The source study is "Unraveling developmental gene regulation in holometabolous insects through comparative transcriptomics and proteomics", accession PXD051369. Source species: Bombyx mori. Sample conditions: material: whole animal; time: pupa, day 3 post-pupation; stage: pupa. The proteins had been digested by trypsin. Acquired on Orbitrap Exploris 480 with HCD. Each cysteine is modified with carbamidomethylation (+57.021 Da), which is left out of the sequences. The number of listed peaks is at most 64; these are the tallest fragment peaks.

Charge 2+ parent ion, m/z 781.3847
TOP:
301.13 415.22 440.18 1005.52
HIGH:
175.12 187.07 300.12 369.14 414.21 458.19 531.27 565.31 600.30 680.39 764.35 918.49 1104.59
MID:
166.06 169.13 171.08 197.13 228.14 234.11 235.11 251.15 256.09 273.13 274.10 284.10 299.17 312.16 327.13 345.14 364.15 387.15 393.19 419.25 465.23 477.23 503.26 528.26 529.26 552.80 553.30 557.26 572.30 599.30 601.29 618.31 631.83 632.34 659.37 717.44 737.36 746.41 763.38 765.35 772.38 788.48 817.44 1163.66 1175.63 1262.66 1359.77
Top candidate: [Acetyl]-AGESAVSTASKPQMR
Est. probability: 0.99
Modifications: acetylation on the N-terminus; Formula: C63H108N20O24S; Mass error: -1.1 ppm; Backbone bonds with an ion: 11 of 14; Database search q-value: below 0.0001; Protein: Mitochondrial cytochrome c oxidase subunit VIc/VIIs domain-containing protein (A0A8R1WK62); Position in protein: 2-16; Taxon: Bombyx mori
Annotation: 175.12 (y1), 531.27 (y4), 659.37 (y5), 746.41 (y6), 817.44 (y7), 918.49 (y8), 1005.52 (y9), 503.26 (y9++), 1104.59 (y10), 552.80 (y10++), 1175.63 (y11), 1262.66 (y12), 631.83 (y12++), 171.08 (b2), 300.12 (b3), 387.15 (b4), 458.19 (b5), 557.26 (b6), 369.14 (b4-H2O), 440.18 (b5-H2O), 529.26 (a6), 772.38 (precursor-H2O++), 187.07 (internal-GE), 256.09 (internal-GES-H2O), 274.10 (internal-GES), 553.30 (y10++ iso1), 632.34 (y12++ iso1)